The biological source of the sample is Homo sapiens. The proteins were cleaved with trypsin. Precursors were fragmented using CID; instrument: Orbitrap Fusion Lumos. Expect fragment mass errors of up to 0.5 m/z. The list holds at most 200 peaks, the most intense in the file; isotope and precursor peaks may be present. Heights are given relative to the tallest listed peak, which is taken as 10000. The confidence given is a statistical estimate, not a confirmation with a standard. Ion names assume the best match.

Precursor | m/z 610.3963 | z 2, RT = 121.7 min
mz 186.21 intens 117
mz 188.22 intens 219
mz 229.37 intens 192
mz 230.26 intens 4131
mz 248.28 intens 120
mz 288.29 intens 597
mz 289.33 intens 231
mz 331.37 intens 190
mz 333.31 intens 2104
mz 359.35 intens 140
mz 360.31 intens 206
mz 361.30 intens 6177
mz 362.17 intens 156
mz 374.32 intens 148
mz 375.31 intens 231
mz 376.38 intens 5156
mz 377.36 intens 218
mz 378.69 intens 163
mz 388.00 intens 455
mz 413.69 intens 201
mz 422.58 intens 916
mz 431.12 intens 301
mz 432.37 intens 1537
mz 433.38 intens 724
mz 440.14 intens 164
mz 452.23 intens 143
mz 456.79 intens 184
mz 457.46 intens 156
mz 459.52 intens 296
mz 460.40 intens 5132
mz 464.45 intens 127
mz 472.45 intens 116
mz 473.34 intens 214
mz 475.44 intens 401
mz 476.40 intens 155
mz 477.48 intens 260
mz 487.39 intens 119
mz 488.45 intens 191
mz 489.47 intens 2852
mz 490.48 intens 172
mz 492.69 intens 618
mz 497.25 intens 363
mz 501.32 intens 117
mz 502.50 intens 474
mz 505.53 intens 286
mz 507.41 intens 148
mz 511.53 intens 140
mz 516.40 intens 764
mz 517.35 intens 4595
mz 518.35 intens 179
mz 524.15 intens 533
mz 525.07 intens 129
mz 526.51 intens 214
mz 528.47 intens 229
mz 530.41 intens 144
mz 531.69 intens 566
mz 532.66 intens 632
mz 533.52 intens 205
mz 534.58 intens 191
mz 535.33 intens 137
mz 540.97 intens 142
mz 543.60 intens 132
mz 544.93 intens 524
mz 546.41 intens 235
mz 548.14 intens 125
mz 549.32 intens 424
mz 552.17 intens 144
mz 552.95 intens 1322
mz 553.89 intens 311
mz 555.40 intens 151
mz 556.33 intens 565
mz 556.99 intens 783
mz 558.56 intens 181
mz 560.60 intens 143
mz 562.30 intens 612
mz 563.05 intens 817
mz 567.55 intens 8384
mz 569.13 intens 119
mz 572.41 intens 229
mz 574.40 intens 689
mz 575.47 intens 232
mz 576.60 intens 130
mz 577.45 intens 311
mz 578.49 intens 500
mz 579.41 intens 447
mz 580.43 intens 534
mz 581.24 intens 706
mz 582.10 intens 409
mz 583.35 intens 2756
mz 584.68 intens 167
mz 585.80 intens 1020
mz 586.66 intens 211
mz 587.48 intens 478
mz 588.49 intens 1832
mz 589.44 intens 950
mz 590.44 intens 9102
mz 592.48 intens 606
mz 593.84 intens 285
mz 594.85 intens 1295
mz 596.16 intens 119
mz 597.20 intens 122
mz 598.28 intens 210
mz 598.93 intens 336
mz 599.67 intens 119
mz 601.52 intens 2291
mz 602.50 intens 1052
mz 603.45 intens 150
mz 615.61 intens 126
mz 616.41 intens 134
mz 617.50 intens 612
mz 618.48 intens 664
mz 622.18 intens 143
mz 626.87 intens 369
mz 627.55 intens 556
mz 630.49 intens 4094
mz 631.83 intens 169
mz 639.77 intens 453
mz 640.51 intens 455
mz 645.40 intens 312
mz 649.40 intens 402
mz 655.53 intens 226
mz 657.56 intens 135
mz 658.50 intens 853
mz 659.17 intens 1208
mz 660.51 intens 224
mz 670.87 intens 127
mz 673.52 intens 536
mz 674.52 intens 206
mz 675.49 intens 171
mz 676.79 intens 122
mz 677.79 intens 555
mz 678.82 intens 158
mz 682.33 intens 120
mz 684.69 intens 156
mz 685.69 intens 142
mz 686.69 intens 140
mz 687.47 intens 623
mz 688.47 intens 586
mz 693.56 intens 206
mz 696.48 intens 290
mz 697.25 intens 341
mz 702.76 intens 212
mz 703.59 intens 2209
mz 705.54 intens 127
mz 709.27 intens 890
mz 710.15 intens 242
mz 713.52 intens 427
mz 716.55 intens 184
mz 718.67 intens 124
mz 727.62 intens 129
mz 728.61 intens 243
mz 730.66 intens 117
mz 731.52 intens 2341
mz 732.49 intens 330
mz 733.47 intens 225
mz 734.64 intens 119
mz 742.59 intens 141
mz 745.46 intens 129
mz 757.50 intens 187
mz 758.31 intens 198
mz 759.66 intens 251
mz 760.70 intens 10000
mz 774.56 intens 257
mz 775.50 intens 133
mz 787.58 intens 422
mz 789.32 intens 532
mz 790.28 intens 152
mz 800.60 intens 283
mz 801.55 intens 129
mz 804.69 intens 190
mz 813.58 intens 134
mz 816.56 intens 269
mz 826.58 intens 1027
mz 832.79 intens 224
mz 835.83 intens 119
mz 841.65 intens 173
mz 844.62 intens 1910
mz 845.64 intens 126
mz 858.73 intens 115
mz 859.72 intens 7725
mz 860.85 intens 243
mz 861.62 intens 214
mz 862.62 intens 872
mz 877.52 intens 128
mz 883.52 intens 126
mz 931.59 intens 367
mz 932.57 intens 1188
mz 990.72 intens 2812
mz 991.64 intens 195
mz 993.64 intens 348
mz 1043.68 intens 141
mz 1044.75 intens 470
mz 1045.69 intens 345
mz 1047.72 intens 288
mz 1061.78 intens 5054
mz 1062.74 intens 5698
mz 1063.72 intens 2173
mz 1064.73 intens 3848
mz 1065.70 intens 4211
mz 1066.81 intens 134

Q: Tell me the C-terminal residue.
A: K (lysine).

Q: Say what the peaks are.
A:
376.38,y1+
489.47,y2+
590.44,y3+
703.59,y4+
760.70,y5+
859.72,y6+
361.30,b1+
460.40,b2+
517.35,b3+
630.49,b4+
731.52,b5+
844.62,b6+
713.52,b5-H2O+
826.58,b6-H2O+
333.31,a1+
432.37,a2+
601.52,prec-H2O++
362.17,b1+ isotope
377.36,y1+ isotope
490.48,y2+ isotope
518.35,b3+ isotope
732.49,b5+ isotope
845.64,b6+ isotope
860.85,y6+ isotope

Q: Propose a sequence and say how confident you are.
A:
* [TMT6plex]-MVGITLK[TMT6plex] [high]
* [TMT6plex]-MVGLTLK[TMT6plex] [very low]
I/L variants: identical fragment masses.